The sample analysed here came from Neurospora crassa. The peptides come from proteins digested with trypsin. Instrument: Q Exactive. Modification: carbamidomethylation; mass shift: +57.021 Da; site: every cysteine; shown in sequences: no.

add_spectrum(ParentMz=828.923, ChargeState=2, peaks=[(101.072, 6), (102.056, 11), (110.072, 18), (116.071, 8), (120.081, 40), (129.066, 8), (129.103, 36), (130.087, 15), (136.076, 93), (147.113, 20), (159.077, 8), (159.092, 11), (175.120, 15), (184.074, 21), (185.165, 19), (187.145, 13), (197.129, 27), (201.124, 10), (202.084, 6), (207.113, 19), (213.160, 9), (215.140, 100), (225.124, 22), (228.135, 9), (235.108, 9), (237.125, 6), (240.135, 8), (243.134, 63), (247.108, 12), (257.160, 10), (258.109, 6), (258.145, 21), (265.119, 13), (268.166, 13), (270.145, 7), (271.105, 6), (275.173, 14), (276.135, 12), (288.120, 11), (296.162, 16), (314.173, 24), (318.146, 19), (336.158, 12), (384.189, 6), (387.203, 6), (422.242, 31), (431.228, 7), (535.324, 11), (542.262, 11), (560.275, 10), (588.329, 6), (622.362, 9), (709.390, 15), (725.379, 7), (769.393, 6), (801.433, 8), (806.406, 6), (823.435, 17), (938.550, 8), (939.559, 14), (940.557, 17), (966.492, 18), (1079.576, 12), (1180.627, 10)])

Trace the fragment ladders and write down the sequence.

Converting the precursor at m/z 828.923 (2+) to neutral mass gives 1655.831 Da.

y ions: C-terminus first, starting mass water plus a proton (19.018):
y1 147.113: +128.095 = K
y2 275.173: +128.060 = Q
y3 422.242: +147.069 = F
y4 535.324: +113.082 = L/I
y5 622.362: +87.038 = S
y6 709.390: +87.028 = S
y7 823.435: +114.045 = N
y8 966.492: +143.057 = E(+14.02)
y9 1079.576: +113.084 = L/I
y10 1180.627: +101.051 = T
Subtracting the last y ion from MH+: 476.21 = a gap (residues unknown)

The b series is read from the N-terminus and starts from a proton (1.007):
b2 243.134: +242.127 = a gap, perhaps E + L/I, or K + N
b3 314.173: +71.039 = A

Joining the ladders at b 314.173 and y 1180.627: 163.05 = Y

The steps fix {242.127}AYTLE[Methyl]NSSLFQK, where a mass stands for residues that they leave open. L = Leu or Ile.

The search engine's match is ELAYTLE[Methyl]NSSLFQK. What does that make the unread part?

242.127 = EL (calculated 242.127)
The peptide's calculated mass is 1655.841 Da.

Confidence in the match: 0.90
Fragment matches:
101.07: imm(Q)
102.06: a(1)
120.08: imm(F)
129.10: y(1)-H2O
130.09: y(1)-NH3
136.08: imm(Y)
147.11: y(1)
184.07: int NS-H2O
201.12: int SL
202.08: int NS
207.11: int AY-CO
215.14: a(2)
225.12: b(2)-H2O
235.11: int AY
237.13: int YT-CO
243.13: b(2)
247.11: int YT-H2O
257.16: y(2)-H2O
258.11: int E[Methyl]N
258.15: y(2)-NH3
265.12: int YT
275.17: y(2)
276.14: int FQ
296.16: b(3)-H2O
314.17: b(3)
318.15: int AYT-H2O
336.16: int AYT
422.24: y(3)
535.32: y(4)
560.28: b(5)-H2O
622.36: y(5)
709.39: y(6)
806.41: y(7)-NH3
823.44: y(7)
966.49: y(8)
1079.58: y(9)
1180.63: y(10)